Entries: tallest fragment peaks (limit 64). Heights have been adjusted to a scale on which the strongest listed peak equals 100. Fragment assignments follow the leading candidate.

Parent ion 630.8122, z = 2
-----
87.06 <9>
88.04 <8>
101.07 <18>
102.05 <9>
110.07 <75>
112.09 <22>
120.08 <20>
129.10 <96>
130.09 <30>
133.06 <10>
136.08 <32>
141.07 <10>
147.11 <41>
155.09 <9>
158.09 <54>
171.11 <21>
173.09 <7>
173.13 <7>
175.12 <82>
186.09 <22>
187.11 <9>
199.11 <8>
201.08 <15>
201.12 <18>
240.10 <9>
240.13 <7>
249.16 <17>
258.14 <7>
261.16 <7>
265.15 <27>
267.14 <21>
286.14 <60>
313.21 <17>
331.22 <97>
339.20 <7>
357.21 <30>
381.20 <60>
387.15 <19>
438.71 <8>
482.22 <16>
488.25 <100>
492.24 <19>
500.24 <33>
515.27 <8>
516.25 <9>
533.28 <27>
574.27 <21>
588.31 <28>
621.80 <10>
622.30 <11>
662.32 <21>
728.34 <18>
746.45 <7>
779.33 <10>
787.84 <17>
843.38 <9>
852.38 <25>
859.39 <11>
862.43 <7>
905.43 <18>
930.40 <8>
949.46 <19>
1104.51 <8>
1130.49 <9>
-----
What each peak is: D immonium (88.04), R-NH3 immonium (112.09), y1-NH3 (158.09), b2 (171.11), y1 (175.12), a3 (258.14), b3 (286.14), y2-H2O (313.21), y2 (331.22), y6²⁺ (381.20), int. GDVD (387.15), y7²⁺ (438.71), b5-H2O (482.22), y8²⁺ (488.25), b5 (500.24), y4-H2O (515.27), y4-NH3 (516.25), y4 (533.28), y10²⁺ (574.27), prec-H2O²⁺ (621.80), prec-NH3²⁺ (622.30), b7 (728.34), y7-NH3 (859.39), b9 (930.40)
Plausible peptides:
1. IGDVDIDSDRR (0.99)
Modified residues: none
Chemical formula: C50H85N17O21
Calculated mass: 1259.6106 Da
Matched intensity: 49%
Backbone bonds with an ion: 8 of 10
Protein match: Arginine permease CAN1 (CAN1, P04817)
Location: 556-566
Species: Saccharomyces cerevisiae
Observed mass: 1259.610 Da
Order not shown by the fragments: I6-D7, S8-D9

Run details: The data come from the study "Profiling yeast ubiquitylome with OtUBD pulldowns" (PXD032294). The sample material stems from Saccharomyces cerevisiae. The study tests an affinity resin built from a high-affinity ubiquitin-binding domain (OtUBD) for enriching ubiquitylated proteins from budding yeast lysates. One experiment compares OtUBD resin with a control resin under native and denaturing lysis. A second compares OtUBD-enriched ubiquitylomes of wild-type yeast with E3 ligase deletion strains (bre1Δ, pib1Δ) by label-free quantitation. Conditions of this sample: material: whole cell lysate, affinity pulldown eluate; medium: YPD; time: mid-exponential phase. Digest: trypsin. Acquired on Q Exactive.